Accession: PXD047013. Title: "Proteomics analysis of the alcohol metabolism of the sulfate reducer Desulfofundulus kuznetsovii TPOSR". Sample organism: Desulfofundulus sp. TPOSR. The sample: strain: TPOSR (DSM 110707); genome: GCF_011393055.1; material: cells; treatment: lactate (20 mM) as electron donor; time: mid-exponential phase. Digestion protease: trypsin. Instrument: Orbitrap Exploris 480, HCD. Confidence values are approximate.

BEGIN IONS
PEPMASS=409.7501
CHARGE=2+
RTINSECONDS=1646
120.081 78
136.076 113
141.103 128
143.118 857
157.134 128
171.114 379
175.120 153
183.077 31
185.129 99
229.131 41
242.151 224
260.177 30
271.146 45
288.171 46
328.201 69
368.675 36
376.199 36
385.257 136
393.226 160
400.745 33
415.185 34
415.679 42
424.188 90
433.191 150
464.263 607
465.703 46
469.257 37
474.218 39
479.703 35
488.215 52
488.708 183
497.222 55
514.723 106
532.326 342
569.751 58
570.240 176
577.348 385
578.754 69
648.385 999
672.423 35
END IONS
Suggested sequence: GIALAFAR
Conf.: 99%
Modifications: none | Monoisotopic mass: 817.4810 Da | Intensity explained: 66% | Bond coverage: 5 of 7 | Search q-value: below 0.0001 | Measured neutral mass: 817.486 Da
Assigned peaks: immonium F = 120.081, a_2 = 143.118, int. IA-CO = 157.134, b_2 = 171.114, y_1 = 175.120, int. IA = 185.129, y_2-NH3 = 229.131, b_3 = 242.151, y_3-NH3 = 376.199, y_3 = 393.226, p-H2O(2+) = 400.745, y_4 = 464.263, y_5 = 577.348, y_6 = 648.385